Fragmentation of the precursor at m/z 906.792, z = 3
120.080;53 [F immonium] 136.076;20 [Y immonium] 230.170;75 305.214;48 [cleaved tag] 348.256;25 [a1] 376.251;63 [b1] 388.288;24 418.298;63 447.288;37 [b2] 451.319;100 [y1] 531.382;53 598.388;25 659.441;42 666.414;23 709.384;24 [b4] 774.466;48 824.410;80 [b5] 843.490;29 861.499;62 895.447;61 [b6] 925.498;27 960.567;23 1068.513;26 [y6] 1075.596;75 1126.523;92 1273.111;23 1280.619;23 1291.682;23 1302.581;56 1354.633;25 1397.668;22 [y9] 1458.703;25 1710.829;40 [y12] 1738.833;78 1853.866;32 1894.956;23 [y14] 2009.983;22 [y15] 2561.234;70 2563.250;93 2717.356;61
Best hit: [TMTpro]-AAFDDAIAELDTLSEESYK[TMTpro] with a sodium ion in place of a proton (+21.982 Da) (unlocalised) [90%]
Source protein: 14-3-3 protein epsilon (Ywhae, P62259) | Taxon: Mus musculus

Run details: Species: Mus musculus. Experimental condition: material: chondrocytes; extract: total protein (unenriched); fraction: 06. Protease: trypsin. Instrument | Orbitrap Fusion Lumos.